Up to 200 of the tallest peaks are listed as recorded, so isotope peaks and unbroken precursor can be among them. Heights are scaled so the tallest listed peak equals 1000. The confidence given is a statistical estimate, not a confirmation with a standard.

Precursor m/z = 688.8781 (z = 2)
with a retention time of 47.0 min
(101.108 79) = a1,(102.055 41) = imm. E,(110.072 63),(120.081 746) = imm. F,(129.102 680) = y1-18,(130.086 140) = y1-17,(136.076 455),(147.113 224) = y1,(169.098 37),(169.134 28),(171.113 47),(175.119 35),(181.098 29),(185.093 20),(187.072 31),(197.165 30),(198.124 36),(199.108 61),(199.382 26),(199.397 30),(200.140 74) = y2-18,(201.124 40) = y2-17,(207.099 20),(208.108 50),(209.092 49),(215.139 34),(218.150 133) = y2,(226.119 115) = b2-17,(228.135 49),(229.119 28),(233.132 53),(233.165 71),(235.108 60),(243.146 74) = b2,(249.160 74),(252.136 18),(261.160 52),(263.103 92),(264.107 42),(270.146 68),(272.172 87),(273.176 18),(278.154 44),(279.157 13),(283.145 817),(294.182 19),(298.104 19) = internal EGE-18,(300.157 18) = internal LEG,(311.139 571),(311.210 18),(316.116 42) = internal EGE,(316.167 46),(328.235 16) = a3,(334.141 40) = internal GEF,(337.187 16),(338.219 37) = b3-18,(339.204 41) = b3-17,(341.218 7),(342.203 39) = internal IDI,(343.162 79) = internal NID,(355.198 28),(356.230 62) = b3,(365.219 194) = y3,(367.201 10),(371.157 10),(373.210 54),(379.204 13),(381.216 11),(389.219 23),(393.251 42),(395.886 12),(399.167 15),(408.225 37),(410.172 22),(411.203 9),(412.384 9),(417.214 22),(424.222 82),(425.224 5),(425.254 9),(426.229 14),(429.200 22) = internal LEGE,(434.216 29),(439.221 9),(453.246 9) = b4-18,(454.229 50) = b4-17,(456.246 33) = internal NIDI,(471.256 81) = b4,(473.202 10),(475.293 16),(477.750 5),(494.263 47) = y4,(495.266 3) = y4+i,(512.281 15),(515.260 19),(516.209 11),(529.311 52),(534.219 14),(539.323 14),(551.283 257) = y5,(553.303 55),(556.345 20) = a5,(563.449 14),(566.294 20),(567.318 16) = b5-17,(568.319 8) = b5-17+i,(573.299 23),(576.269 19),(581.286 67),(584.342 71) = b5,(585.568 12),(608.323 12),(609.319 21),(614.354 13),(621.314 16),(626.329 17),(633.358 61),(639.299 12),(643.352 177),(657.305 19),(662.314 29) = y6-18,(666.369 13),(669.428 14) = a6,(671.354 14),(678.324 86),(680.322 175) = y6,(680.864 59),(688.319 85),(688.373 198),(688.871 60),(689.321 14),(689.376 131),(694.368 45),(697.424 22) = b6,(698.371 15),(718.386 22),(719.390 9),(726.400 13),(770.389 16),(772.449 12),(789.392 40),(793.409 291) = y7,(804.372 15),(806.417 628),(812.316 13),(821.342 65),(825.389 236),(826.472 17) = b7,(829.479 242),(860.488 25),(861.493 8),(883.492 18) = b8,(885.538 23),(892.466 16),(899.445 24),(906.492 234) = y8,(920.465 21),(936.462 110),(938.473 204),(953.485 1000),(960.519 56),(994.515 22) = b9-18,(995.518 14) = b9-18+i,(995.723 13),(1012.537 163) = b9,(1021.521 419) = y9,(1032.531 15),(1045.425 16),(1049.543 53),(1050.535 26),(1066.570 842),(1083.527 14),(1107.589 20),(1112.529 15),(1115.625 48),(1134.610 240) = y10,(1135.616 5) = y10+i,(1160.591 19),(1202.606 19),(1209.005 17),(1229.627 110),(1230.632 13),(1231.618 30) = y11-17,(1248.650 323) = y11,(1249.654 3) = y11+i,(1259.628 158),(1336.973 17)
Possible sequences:
* KNIDILEGEFAK [almost certain, 99%]
Modified residues: none; Calculated mass: 1375.7347 Da; Backbone bonds with an ion: 11 of 11; Protein match: Uncharacterized protein (FUT82_04485, A0A0B7GW31); Residues: 876-887; Observed mass: 1375.742 Da; Residues whose order the peaks leave open: none
Another precursor seems to contribute: FYLFYNRPEK [z=2] - 311.14 b2, 373.21 y3, 424.22 b3, 529.31 y4, 643.35 y5, 806.42 y6, 953.49 y7, 1066.57 y8, 1229.63 y9

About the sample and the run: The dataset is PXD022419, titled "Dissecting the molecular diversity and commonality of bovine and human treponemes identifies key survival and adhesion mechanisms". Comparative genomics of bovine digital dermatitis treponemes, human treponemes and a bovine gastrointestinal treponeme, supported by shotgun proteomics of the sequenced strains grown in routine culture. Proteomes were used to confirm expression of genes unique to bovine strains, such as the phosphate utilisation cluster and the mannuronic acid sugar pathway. Conditions of this sample: organism: Treponema phagedenis; material: cell pellet. Protein digestion was performed with trypsin. Spectrometer: Q Exactive.